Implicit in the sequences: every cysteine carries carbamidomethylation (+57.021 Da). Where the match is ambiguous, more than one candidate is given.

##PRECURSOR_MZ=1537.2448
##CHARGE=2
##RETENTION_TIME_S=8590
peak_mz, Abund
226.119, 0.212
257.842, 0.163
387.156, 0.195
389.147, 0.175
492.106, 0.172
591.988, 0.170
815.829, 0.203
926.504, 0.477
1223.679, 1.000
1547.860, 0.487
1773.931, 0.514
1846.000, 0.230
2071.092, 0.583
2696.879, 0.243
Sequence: DGIMEQEEAPEAPEPQVPVTPGGVEQALR (tentative, 60%)
Measured neutral mass: 3072.475 Da
Explained peaks: y12 1223.679, y20 2071.092, y15 1547.860, y9 926.504, int. PQ 226.119

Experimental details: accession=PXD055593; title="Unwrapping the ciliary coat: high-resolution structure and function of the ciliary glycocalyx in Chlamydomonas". In terms of species, the sample is from Chlamydomonas reinhardtii. Proteins were subjected to digestion with trypsin. Setup: Q Exactive HF, HCD.